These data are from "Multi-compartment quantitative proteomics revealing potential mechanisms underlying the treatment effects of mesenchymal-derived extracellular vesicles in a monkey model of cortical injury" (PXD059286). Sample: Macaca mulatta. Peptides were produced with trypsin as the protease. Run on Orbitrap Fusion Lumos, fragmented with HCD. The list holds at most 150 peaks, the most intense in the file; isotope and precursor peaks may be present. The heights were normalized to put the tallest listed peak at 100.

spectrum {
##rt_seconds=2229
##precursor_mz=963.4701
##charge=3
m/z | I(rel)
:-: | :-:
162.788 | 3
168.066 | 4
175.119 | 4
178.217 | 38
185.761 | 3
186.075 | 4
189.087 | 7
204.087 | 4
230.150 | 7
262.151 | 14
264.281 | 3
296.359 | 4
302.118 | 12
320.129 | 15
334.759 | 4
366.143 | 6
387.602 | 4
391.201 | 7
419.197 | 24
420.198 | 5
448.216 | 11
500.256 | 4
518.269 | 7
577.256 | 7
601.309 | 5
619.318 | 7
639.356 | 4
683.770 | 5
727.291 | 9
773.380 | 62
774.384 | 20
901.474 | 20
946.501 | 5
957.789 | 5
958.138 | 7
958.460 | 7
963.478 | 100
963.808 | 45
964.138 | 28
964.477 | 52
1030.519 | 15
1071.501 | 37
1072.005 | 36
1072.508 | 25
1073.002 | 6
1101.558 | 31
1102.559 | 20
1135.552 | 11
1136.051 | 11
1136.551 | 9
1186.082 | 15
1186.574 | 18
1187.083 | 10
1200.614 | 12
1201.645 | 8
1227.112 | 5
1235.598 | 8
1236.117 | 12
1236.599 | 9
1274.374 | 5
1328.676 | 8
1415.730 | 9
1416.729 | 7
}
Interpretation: TSMVVTKPEDQEQSQVAEKPVEGESR
Reliability: 0.99
PTMs: none | Molecular formula: C119H198N34O47S | Monoisotopic mass: 2887.3869 Da | Matched intensity: 86% | Cleavages seen: 19 of 25 | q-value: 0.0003 | Specificity: one end was not made by the enzyme | Residues the ladder does not order: T1-S2, P8-E9, D10-Q13, P20-V21
Fragment ions: 175.12 = y(1), 189.09 = b(2), 230.15 = int. TK, 262.15 = y(2), 302.12 = b(3)-H2O, 320.13 = b(3), 391.20 = y(3), 419.20 = b(4), 420.20 = b(4) 13C, 448.22 = y(4), 500.26 = b(5)-H2O, 518.27 = b(5), 577.26 = y(5), 601.31 = b(6)-H2O, 619.32 = b(6), 727.29 = int. PEDQEQ, 773.38 = y(7), 774.38 = y(7) 13C, 901.47 = y(8), 957.79 = p-NH3 3+, 958.46 = y(17) 2+, 963.48 = p 3+, 963.81 = p 3+ 13C, 964.14 = p 3+ 13C2, 964.48 = p 3+ 13C3, 1030.52 = y(9), 1071.50 = y(19) 2+, 1072.01 = y(19) 2+ 13C, 1072.51 = y(19) 2+ 13C2, 1073.00 = y(19) 2+ 13C3, 1101.56 = y(10), 1102.56 = y(10) 13C, 1135.55 = y(20) 2+, 1136.05 = y(20) 2+ 13C, 1136.55 = y(20) 2+ 13C2, 1186.08 = y(21) 2+, 1186.57 = y(21) 2+ 13C, 1187.08 = y(21) 2+ 13C2, 1200.61 = y(11), 1227.11 = y(22)-NH3 2+, 1235.60 = y(22) 2+, 1328.68 = y(12), 1415.73 = y(13), 1416.73 = y(13) 13C